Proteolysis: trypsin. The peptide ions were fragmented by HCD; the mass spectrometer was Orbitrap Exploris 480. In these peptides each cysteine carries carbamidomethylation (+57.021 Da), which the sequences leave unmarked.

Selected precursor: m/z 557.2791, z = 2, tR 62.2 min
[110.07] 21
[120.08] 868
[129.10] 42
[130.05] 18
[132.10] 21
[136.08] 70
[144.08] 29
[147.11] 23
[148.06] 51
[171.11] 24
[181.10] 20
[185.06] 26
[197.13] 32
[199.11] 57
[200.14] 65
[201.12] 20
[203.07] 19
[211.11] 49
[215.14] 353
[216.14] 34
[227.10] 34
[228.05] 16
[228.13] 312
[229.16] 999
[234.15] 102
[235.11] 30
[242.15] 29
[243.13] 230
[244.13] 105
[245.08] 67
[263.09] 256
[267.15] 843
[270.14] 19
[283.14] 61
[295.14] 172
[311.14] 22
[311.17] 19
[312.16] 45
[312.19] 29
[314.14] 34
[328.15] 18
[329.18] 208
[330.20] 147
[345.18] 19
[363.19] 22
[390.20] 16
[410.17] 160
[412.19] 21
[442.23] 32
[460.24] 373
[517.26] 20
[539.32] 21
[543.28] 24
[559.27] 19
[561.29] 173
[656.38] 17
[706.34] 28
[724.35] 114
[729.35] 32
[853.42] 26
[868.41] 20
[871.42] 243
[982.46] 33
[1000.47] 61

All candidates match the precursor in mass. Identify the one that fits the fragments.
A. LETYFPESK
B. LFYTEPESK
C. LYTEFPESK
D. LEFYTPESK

D.

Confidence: 99%
Ion assignments: y1 at 147.11, y2 at 234.15, y3 at 363.19, y4 at 460.24, y5 at 561.29, y6 at 724.35, y7 at 871.42, y8 at 1000.47, b2 at 243.13, b3 at 390.20, y1-H2O at 129.10, y3-H2O at 345.18, y4-H2O at 442.23, y5-H2O at 543.28, y6-H2O at 706.34, y7-H2O at 853.42, y8-H2O at 982.46, a2 at 215.14, PES internal at 314.14, TPE internal at 328.15, FYT internal at 412.19, imm(F) at 120.08, imm(Y) at 136.08